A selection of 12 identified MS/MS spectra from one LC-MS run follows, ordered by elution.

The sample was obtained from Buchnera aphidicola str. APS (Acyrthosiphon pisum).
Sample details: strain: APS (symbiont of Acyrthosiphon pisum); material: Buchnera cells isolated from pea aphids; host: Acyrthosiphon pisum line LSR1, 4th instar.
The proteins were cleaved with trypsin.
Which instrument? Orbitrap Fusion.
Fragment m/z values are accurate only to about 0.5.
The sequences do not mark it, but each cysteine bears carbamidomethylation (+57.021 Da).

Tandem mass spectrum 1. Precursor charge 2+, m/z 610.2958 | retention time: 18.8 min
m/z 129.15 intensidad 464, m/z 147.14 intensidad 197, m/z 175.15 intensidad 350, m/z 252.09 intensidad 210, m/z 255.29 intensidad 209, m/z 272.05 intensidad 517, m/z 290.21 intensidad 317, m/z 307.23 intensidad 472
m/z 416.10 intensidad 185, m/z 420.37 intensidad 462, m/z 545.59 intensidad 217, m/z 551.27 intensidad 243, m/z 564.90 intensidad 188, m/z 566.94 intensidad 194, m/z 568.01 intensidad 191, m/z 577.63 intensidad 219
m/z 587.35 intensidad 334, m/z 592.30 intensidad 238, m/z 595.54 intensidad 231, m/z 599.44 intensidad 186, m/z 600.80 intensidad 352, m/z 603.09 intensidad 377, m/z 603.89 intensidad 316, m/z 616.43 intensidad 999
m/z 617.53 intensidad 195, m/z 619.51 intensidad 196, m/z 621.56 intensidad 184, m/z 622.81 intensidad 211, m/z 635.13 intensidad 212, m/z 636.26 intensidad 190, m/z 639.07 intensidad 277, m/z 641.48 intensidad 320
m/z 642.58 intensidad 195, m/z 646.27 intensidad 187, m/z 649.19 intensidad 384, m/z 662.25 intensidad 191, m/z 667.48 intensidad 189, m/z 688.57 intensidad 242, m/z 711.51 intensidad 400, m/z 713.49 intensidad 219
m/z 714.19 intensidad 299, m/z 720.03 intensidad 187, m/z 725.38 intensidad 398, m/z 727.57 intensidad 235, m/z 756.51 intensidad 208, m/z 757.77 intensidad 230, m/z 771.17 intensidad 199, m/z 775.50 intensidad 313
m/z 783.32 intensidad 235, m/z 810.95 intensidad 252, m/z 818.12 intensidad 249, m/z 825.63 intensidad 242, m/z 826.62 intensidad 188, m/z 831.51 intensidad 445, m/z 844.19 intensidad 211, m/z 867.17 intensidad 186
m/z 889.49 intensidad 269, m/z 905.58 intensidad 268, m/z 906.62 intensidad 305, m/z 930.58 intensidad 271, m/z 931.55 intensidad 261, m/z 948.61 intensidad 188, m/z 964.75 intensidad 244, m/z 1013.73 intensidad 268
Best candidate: ECVSQPVLCK - almost certain
Bonds covered: 6 of 9
Annotation: 129.15 -> y1-H2O, 147.14 -> y1, 272.05 -> b2-H2O, 290.21 -> b2, 307.23 -> y2, 420.37 -> y3, 599.44 -> y5-NH3, 616.43 -> y5, 617.53 -> y5+i, 783.32 -> b7-NH3, 831.51 -> y7, 930.58 -> y8

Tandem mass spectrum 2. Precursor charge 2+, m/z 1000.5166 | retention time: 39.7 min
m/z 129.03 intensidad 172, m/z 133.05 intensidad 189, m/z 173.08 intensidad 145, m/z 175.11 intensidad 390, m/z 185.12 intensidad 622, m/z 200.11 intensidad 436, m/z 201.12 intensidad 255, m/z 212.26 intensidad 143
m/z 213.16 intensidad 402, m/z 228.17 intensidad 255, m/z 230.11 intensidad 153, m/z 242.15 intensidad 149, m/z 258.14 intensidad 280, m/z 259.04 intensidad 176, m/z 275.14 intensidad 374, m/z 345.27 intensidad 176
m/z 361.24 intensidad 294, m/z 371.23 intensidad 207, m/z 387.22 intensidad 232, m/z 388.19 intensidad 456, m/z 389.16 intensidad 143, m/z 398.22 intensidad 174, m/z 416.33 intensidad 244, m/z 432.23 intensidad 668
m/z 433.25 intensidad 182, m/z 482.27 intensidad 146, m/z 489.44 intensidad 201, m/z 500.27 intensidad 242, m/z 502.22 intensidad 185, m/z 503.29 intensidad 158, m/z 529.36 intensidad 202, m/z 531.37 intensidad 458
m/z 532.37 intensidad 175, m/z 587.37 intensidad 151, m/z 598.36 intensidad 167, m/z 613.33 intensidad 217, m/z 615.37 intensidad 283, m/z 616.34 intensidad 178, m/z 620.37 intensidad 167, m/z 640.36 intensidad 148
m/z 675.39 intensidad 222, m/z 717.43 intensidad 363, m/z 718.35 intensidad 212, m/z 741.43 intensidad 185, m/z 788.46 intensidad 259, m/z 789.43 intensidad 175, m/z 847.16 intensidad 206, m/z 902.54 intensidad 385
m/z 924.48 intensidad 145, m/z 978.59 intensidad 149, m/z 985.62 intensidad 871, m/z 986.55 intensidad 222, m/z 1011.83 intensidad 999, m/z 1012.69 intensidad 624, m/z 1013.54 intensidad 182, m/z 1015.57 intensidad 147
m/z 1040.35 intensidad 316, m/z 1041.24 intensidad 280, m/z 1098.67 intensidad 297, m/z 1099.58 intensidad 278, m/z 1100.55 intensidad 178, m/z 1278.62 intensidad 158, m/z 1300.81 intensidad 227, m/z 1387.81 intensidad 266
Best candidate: LGAEEISSDIPNVGEAALSK - highly likely
Bonds covered: 9 of 19
Annotation: 129.03 -> y1-H2O, 242.15 -> b3, 371.23 -> b4, 482.27 -> b5-H2O, 489.44 -> y5, 500.27 -> b5, 613.33 -> b6, 675.39 -> y7, 902.54 -> b9, 985.62 -> y10, 986.55 -> y10+i, 1015.57 -> b10, 1098.67 -> y11, 1300.81 -> y13, 1387.81 -> y14

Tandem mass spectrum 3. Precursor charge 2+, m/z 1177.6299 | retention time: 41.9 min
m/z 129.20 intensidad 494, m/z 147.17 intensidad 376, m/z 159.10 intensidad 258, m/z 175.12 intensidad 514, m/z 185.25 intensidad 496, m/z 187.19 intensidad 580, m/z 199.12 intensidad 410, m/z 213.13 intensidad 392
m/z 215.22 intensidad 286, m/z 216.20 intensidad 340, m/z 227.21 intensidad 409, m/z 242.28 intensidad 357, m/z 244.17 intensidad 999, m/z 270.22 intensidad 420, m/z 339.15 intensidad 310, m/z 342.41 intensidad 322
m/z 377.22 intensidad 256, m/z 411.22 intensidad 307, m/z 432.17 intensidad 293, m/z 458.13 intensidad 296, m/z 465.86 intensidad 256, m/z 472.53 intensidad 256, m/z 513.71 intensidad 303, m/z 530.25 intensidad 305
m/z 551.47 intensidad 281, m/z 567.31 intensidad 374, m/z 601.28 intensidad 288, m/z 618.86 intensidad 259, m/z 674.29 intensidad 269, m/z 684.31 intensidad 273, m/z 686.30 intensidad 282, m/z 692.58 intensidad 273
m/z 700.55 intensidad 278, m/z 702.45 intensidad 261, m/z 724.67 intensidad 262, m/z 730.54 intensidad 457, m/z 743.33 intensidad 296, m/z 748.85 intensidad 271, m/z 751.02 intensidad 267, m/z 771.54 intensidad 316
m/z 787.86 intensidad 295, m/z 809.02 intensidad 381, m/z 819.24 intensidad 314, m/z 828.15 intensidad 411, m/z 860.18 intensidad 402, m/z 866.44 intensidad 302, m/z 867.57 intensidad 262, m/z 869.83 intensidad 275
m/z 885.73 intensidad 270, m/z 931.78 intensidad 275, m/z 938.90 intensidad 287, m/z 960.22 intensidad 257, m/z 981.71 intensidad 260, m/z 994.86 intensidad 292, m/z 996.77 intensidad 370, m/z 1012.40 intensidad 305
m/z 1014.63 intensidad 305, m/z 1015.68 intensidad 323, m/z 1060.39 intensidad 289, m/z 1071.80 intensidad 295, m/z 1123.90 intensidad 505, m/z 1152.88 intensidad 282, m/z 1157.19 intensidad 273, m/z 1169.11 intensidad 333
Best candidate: IVGVSIDSVYVHQAWQNTLPK - highly likely
Bonds covered: 7 of 20
Annotation: 129.20 -> y1-H2O, 147.17 -> y1, 159.10 -> immonium W, 185.25 -> a2, 213.13 -> b2, 242.28 -> a3, 244.17 -> y2, 270.22 -> b3, 551.47 -> b6-H2O, 684.31 -> b7, 700.55 -> y6, 771.54 -> b8, 828.15 -> b15²⁺, 1071.80 -> y19²⁺

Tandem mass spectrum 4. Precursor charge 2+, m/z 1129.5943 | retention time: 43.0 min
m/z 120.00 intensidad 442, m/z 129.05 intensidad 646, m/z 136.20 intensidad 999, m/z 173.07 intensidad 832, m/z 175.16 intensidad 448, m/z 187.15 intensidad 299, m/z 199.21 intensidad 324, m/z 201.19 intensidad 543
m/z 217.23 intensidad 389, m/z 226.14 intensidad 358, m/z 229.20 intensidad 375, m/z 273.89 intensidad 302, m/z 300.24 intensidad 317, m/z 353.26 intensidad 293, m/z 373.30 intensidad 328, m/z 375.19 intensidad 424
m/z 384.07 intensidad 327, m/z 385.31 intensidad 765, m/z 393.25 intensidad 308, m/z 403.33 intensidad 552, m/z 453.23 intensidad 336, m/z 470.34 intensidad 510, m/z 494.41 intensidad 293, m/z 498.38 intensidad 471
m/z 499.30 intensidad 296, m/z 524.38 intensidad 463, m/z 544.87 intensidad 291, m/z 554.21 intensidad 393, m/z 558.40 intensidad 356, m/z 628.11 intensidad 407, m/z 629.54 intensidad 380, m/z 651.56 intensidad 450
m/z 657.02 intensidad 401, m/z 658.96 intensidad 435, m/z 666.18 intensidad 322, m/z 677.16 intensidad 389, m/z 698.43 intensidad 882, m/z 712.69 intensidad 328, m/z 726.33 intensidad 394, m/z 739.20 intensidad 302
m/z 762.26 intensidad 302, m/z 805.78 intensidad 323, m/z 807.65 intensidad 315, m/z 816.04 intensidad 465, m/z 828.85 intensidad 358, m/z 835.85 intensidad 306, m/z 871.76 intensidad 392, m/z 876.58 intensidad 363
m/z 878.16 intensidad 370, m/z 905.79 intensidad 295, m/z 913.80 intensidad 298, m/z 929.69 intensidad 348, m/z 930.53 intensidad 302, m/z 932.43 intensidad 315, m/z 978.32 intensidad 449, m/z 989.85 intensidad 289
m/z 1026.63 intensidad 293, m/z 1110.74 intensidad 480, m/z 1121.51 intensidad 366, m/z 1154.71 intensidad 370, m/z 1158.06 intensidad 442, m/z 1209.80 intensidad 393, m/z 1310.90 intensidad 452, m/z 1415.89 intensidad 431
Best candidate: MGITILDVNFQTARPPEEVK - almost certain
Bonds covered: 8 of 19
Annotation: 120.00 -> immonium F, 375.19 -> y3, 385.31 -> b4-H2O, 403.33 -> b4, 498.38 -> b5-H2O, 629.54 -> b6, 651.56 -> y11²⁺, 698.43 -> y6, 1026.63 -> y9, 1154.71 -> y10, 1415.89 -> y12

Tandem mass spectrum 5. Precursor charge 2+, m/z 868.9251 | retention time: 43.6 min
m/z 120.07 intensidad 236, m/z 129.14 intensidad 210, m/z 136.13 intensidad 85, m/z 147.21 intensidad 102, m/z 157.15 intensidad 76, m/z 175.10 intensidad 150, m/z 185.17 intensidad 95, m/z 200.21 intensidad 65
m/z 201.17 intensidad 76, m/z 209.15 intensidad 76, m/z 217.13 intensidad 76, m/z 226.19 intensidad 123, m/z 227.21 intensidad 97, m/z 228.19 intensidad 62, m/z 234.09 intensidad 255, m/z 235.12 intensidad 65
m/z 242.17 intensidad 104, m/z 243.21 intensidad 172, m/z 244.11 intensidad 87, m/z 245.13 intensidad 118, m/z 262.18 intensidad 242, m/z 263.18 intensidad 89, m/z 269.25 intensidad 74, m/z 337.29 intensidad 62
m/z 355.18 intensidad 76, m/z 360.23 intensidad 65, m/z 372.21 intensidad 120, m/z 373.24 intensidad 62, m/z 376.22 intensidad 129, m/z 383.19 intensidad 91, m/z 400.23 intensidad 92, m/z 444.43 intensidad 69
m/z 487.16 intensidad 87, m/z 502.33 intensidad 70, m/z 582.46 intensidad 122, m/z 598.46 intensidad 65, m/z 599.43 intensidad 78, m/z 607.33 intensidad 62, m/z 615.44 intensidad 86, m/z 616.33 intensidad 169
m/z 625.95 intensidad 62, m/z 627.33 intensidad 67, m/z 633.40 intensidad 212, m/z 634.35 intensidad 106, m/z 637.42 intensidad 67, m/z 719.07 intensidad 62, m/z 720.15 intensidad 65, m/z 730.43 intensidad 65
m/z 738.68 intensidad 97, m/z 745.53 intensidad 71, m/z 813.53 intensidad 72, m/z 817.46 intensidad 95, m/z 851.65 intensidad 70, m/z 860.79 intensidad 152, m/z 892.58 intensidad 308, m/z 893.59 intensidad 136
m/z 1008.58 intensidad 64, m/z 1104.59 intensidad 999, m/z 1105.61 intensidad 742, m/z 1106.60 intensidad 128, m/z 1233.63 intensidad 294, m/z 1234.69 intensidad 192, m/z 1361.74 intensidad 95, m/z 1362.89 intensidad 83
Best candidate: NFNKEPDFYFFIR - almost certain
Bonds covered: 9 of 12
Annotation: 120.07 -> immonium F, 136.13 -> immonium Y, 157.15 -> y1-H2O, 175.10 -> y1, 234.09 -> a2, 245.13 -> b2-NH3, 262.18 -> b2, 376.22 -> b3, 487.16 -> b4-NH3, 582.46 -> y4, 615.44 -> b5-H2O, 616.33 -> b5-NH3, 633.40 -> b5, 634.35 -> b5+i, 730.43 -> b6, 738.68 -> y11²⁺, 745.53 -> y5, 817.46 -> a7, 892.58 -> y6, 893.59 -> y6+i, 1104.59 -> y8, 1105.61 -> y8+i, 1233.63 -> y9, 1234.69 -> y9+i, 1361.74 -> y10, 1362.89 -> y10+i

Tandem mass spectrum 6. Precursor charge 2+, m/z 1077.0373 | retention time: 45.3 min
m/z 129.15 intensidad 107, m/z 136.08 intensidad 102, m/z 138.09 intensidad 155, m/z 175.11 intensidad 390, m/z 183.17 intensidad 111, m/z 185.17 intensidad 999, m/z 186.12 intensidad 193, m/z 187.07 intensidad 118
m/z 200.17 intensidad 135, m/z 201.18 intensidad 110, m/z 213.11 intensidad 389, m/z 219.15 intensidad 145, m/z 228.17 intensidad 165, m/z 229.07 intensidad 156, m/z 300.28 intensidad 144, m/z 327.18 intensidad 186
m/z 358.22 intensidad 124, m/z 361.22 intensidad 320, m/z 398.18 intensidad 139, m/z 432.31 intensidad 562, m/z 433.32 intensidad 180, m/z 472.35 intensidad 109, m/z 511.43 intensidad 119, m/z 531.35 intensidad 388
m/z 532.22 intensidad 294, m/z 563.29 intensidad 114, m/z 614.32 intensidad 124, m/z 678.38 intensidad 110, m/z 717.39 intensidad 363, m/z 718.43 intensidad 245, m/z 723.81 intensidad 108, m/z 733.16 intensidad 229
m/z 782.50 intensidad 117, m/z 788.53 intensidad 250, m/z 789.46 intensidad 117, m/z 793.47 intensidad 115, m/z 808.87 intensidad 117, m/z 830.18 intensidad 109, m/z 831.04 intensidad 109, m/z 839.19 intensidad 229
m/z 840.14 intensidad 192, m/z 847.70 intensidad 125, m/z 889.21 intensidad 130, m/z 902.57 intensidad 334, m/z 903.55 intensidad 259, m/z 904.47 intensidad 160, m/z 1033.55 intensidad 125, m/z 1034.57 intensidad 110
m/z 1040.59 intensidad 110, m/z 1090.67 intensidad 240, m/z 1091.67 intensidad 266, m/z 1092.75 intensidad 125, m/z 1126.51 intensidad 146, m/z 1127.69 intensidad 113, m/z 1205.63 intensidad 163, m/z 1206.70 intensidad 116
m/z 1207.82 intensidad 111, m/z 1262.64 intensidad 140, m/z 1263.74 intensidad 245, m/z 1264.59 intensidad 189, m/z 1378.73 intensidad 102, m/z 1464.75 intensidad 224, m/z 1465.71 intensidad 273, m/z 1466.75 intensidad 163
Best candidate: NLVAIGDNYLDSTVDISESK - highly likely
Bonds covered: 7 of 19
Annotation: 129.15 -> y1-H2O, 136.08 -> immonium Y, 200.17 -> a2, 228.17 -> b2, 327.18 -> b3, 398.18 -> b4, 511.43 -> b5, 563.29 -> y5, 678.38 -> y6, 793.47 -> y14²⁺

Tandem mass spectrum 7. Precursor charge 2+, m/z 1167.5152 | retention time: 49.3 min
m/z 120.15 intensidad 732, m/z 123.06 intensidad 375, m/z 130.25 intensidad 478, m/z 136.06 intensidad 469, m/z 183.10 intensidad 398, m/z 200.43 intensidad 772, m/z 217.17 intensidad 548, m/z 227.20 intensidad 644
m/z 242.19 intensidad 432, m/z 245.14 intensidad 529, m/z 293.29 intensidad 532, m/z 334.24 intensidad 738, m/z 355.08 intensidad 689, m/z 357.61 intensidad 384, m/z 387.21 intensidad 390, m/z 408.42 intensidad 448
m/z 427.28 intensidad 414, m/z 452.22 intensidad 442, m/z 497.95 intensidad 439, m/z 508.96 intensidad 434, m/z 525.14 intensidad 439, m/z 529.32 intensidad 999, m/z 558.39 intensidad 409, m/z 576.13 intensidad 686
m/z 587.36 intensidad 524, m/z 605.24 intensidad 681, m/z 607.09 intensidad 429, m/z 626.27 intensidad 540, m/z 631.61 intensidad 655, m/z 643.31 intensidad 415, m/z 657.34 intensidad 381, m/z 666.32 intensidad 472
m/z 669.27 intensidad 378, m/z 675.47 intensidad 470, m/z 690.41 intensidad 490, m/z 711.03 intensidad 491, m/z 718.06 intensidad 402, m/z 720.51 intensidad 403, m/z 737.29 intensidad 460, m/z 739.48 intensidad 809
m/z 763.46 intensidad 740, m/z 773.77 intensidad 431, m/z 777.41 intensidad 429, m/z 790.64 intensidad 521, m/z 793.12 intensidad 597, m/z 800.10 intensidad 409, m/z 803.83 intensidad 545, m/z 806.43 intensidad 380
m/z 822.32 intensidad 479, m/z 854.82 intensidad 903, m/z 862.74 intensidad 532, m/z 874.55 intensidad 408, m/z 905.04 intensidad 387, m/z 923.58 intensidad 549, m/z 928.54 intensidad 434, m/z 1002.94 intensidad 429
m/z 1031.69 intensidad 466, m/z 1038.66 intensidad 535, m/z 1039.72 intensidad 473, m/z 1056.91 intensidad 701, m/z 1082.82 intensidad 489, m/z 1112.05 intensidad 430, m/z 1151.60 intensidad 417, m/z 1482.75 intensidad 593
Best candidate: FGEYEILGNCLDDAAGEAFDK - highly likely
Bonds covered: 8 of 20
Annotation: 136.06 -> immonium Y, 334.24 -> b3, 626.27 -> b5, 666.32 -> y6, 739.48 -> b6, 923.58 -> y9, 1038.66 -> y10, 1151.60 -> y11, 1482.75 -> y14

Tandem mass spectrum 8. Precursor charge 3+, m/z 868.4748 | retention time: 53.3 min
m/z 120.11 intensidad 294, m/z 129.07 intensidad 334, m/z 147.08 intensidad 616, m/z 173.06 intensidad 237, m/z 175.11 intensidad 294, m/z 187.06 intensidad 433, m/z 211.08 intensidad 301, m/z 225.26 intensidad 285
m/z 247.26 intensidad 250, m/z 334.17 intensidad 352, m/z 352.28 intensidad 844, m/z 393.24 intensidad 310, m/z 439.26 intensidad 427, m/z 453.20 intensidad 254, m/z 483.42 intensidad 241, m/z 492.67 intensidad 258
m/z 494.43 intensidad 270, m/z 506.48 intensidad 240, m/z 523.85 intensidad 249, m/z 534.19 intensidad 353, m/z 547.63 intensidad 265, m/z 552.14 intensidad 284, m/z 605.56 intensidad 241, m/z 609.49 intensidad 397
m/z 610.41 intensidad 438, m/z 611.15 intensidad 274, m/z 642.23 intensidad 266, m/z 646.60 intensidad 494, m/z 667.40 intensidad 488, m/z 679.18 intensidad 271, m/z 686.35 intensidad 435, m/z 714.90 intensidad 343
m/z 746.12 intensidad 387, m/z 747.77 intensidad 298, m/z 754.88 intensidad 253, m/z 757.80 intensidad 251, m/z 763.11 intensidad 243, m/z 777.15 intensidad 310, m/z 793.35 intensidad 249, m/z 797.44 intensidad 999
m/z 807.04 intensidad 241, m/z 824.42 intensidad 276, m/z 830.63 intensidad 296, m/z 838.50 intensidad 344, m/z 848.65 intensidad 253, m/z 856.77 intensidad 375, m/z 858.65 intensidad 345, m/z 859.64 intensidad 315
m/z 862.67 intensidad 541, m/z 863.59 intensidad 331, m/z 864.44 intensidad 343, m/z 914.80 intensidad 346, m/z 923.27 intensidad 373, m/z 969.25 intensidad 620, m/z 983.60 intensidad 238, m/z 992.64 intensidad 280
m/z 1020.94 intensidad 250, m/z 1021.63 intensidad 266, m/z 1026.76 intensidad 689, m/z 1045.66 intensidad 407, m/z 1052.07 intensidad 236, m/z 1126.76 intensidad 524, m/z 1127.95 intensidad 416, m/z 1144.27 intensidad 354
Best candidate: DVHSIDPVSLIAFDHVVITVEAVK - almost certain
Bonds covered: 14 of 23
Annotation: 120.11 -> immonium F, 147.08 -> y1, 334.17 -> b6²⁺ or b3-H2O, 352.28 -> b3, 439.26 -> b4, 453.20 -> y12³⁺, 552.14 -> y15³⁺, 605.56 -> y11²⁺, 646.60 -> y6 or y18³⁺, 667.40 -> b6, 679.18 -> y12²⁺, 714.90 -> y13²⁺, 797.44 -> y22³⁺, 830.63 -> y23³⁺, 858.65 -> y8, 862.67 -> precursor-H2O³⁺, 923.27 -> b17²⁺, 969.25 -> y18²⁺, 1026.76 -> y19²⁺, 1045.66 -> b10-H2O, 1126.76 -> y21²⁺, 1144.27 -> b21²⁺

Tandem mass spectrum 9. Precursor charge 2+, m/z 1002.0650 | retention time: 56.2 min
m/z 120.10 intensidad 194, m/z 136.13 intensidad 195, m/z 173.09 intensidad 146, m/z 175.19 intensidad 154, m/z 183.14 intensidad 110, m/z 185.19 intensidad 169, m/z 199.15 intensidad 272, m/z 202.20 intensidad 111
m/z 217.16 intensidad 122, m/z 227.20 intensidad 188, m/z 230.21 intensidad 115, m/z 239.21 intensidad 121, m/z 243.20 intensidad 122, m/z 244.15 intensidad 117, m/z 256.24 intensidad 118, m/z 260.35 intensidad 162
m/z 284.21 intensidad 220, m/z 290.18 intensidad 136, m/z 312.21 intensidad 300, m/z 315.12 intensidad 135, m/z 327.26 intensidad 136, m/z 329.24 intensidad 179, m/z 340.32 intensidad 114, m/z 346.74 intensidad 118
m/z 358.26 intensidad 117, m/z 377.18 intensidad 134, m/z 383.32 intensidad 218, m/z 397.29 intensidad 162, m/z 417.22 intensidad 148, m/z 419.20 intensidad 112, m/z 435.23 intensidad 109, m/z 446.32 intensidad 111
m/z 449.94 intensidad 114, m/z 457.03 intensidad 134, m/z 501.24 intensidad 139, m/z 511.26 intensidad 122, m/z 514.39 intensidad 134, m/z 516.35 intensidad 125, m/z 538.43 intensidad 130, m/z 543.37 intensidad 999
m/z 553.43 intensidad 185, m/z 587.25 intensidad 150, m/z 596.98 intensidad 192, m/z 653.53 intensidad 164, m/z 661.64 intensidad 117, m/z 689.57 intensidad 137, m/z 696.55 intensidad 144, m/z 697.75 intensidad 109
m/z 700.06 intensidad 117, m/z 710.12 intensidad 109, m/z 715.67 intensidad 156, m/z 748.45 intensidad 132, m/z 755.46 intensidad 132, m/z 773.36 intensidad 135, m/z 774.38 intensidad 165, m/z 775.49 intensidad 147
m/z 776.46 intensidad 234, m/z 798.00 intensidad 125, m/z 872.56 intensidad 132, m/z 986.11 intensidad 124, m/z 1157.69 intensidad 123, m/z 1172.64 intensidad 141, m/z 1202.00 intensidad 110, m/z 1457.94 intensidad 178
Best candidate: VVLAYSGGLDTSAIIPWLK - highly likely
Bonds covered: 7 of 18
Annotation: 136.13 -> immonium Y, 199.15 -> b2, 243.20 -> y2-NH3, 260.35 -> y2, 284.21 -> a3, 312.21 -> b3, 383.32 -> b4, 446.32 -> y3, 543.37 -> y4, 1457.94 -> y14

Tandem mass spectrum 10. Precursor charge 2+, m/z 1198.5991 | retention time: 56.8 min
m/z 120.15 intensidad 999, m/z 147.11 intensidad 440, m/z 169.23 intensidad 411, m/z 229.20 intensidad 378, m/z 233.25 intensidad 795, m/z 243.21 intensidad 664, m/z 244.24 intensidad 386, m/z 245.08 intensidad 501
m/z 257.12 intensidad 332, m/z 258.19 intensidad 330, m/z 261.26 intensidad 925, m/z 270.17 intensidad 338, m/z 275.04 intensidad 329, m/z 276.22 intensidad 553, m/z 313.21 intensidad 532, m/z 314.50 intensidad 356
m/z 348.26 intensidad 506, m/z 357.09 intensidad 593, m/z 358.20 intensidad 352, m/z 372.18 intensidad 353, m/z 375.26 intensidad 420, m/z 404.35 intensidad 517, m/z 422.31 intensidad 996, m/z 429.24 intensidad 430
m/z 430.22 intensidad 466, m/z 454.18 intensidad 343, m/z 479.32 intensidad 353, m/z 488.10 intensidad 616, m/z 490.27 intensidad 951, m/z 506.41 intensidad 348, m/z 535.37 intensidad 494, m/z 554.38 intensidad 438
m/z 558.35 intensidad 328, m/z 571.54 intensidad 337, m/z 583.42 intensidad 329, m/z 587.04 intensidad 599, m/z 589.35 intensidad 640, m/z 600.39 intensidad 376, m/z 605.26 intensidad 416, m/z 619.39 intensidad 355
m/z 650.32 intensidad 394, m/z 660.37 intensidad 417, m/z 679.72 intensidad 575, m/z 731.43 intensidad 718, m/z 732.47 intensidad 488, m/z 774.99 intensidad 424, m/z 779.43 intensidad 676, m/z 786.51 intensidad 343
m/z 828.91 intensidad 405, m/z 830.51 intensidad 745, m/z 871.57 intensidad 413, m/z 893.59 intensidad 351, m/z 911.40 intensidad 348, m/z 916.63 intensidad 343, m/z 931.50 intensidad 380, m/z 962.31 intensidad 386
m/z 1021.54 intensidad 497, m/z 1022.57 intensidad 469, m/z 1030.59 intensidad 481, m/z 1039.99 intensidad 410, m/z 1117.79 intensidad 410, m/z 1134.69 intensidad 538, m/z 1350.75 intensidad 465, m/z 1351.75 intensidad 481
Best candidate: LFLDENSNIDTLEIEDIFQK - almost certain
Bonds covered: 9 of 19
Annotation: 120.15 -> immonium F, 147.11 -> y1, 233.25 -> a2, 243.21 -> b2-H2O, 261.26 -> b2, 422.31 -> y3, 535.37 -> y4, 600.39 -> b5-H2O, 650.32 -> y5, 779.43 -> y6, 1021.54 -> y8, 1134.69 -> y9, 1350.75 -> y11, 1351.75 -> y11+i

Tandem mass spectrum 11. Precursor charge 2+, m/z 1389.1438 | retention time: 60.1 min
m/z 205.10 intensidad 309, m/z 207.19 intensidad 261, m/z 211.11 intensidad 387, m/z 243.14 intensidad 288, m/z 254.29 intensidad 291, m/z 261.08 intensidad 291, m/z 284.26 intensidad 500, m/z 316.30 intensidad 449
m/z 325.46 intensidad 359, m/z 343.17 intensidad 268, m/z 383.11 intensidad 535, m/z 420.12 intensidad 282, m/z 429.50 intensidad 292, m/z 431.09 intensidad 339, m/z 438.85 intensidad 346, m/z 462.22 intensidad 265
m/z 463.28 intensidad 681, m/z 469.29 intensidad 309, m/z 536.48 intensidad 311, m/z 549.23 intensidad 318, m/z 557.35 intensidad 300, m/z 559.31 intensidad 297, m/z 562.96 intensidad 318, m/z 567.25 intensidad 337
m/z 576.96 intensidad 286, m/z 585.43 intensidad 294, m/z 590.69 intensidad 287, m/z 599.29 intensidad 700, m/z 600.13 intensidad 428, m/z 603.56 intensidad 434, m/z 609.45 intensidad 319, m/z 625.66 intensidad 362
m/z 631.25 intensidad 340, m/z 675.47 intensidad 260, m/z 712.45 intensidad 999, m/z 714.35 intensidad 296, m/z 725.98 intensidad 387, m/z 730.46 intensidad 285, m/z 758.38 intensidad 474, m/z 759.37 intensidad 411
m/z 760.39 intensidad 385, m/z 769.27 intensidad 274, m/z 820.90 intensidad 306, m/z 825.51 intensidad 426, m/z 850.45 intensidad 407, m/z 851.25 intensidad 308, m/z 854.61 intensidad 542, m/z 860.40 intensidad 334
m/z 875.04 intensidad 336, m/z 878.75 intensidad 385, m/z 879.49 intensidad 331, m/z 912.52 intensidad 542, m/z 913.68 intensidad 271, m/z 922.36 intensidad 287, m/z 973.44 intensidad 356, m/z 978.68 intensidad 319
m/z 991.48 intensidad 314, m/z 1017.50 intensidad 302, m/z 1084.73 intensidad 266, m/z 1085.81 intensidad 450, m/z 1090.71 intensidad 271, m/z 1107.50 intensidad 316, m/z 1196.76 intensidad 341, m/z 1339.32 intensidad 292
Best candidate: SDLM(ox)GEQTILCGMLQTASLLCYEK - highly likely
Bonds covered: 8 of 23
Annotation: 316.30 -> b3, 463.28 -> b4, 599.29 -> y4, 712.45 -> y5, 825.51 -> y6, 850.45 -> a8, 860.40 -> b8-H2O, 912.52 -> y7, 913.68 -> y7+i, 991.48 -> b9, 1084.73 -> y9

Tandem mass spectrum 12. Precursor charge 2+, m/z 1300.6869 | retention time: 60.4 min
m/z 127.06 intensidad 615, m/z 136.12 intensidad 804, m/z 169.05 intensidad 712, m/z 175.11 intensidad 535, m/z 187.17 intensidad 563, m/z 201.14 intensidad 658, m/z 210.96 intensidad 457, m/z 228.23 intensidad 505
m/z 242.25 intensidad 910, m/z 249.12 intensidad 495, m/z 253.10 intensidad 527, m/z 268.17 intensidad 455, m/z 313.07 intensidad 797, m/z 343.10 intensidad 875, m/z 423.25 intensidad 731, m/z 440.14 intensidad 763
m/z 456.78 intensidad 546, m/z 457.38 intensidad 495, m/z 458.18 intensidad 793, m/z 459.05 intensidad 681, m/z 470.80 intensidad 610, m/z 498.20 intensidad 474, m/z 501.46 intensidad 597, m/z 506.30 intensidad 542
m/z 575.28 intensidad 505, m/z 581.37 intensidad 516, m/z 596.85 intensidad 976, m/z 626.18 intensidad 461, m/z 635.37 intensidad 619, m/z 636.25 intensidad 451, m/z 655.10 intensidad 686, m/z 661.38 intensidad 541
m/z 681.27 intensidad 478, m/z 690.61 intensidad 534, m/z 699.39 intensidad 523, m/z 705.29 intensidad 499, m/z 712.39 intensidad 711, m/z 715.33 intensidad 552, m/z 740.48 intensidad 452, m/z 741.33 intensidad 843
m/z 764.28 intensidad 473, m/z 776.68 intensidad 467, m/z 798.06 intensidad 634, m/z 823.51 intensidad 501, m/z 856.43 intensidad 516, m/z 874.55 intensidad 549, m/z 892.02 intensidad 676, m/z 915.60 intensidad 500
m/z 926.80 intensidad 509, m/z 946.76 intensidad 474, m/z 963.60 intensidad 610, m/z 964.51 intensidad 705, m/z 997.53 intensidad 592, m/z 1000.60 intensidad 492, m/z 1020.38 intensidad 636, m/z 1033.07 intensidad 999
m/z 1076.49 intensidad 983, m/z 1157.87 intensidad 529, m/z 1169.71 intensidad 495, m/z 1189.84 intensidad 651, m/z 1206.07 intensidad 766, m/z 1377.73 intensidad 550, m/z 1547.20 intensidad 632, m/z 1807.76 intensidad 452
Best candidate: AEAVLNQNTIEDIILASDAIM(ox)IAR - highly likely
Bonds covered: 7 of 23
Annotation: 175.11 -> y1, 201.14 -> b2, 228.23 -> y2-H2O, 506.30 -> y4, 581.37 -> b6-NH3, 690.61 -> y6, 823.51 -> b8-NH3, 963.60 -> y9, 1076.49 -> y10, 1189.84 -> y11